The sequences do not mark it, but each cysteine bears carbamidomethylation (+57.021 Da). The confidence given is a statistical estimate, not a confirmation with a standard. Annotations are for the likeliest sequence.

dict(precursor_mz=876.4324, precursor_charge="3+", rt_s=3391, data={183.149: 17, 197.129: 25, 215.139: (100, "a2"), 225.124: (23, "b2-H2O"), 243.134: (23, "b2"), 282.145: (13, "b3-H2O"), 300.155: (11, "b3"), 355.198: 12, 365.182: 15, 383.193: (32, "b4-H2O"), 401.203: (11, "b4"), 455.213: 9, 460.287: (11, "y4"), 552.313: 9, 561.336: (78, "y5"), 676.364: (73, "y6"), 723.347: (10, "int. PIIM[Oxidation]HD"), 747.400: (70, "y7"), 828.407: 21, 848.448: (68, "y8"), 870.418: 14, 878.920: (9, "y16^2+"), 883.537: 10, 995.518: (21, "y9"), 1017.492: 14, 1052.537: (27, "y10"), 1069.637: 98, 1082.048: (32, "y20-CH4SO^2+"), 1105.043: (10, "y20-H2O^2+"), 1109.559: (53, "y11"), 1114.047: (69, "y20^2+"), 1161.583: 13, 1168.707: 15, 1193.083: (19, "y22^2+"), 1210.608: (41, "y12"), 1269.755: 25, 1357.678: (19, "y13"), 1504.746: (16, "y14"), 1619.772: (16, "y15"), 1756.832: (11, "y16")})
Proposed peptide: EIGTPIIM[Oxidation]HDFFTGGFTAN[Deamidated]TTLAR [0.98]
Formula: C118H179N29O37S
Monoisotopic mass: 2626.2737 Da
Intensity explained: 74%
Bond coverage: 16 of 23
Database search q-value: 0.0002
From protein: Ribulose bisphosphate carboxylase large chain (cbbL, P54205)
Order not shown by the fragments: E1-I2, P5-M8, T21-R24

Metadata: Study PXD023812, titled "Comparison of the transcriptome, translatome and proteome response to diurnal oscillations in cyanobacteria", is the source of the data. The material is from Synechocystis sp. PCC 6803 substr. GT-I. The sample: strain: PCC 6803 substrain GT-I; material: cells; medium: BG-11; setting: turbidostat photobioreactor, artificial day-night light regime, 7% CO2. The sample was digested using trypsin. Measured on Q Exactive HF (HCD).